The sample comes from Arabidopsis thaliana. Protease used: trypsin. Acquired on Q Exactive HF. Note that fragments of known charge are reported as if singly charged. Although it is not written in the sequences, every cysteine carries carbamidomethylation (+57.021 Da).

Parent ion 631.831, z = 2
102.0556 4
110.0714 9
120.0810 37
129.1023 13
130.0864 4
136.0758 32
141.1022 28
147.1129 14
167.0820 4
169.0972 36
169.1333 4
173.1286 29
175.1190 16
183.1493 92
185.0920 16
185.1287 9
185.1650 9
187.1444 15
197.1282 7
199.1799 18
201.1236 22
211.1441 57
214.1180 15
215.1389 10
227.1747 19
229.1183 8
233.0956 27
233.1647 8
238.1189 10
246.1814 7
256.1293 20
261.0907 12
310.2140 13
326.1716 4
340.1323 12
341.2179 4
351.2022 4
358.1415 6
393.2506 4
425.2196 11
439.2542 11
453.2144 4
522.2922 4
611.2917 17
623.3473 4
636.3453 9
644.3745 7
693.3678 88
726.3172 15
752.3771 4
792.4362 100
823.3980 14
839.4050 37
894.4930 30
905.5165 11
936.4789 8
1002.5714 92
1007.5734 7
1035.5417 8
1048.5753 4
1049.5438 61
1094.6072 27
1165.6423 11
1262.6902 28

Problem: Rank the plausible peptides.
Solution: VNPILDWSYR
Posterior probability: 0.95
Next best: none

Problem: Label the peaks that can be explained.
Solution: y1 +R (175.12) | y3 +SY (425.22) | y4 +W (611.29) | y5 +D (726.32) | y6 +L (839.41) | y8 +PI (1049.54) | b2 +VN (214.12) | Y immonium (136.08)
Probably mixed in: EMPIVGGSGLFR, 2+, precursor 631.83. Ions: b2 (261.09) | b3 (358.14) | y6 (636.35) | y7 (693.37) | y8 (792.44) | y9 (905.52) | y10 (1002.57)